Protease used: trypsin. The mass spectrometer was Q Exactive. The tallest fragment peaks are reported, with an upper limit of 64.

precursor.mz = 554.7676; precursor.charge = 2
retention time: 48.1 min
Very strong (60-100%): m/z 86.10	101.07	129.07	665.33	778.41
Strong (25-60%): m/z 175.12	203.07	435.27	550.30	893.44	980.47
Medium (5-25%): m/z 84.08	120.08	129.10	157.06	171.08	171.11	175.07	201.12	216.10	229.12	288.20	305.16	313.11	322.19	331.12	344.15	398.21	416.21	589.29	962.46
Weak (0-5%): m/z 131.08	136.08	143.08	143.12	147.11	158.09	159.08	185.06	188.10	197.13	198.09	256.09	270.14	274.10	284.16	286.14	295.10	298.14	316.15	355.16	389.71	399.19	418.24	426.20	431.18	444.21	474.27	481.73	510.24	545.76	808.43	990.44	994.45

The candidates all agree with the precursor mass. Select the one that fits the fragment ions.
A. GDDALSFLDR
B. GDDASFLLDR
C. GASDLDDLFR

Choice C, GASDLDDLFR. b and y ion matches: 2 for A, 1 for B and 13 for C.

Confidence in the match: almost certain
Identified fragments: 86.10 [imm L/I] | 101.07 [a(2)] | 120.08 [imm F] | 129.07 [b(2)] | 131.08 [AS-CO internal] | 158.09 [y(1)-NH3] | 159.08 [AS internal] | 175.07 [SD-CO internal] | 175.12 [y(1)] | 185.06 [SD-H2O internal] | 188.10 [a(3)] | 198.09 [b(3)-H2O] | 201.12 [DL-CO internal] | 203.07 [SD internal] | 216.10 [b(3)] | 229.12 [DL internal] | 256.09 [ASD-H2O internal] | 274.10 [ASD internal] | 298.14 [SDL-H2O internal] | 305.16 [y(2)-NH3] | 313.11 [b(4)-H2O] | 316.15 [SDL internal] | 322.19 [y(2)] | 331.12 [b(4)] | 344.15 [DLD internal] | 389.71 [y(6)++] | 416.21 [a(5)] | 418.24 [y(3)-NH3] | 426.20 [b(5)-H2O] | 431.18 [SDLD internal] | 435.27 [y(3)] | 444.21 [b(5)] | 481.73 [y(8)-H2O++] | 545.76 [prec-H2O++] | 550.30 [y(4)] | 665.33 [y(5)] | 778.41 [y(6)] | 893.44 [y(7)] | 962.46 [y(8)-H2O] | 980.47 [y(8)]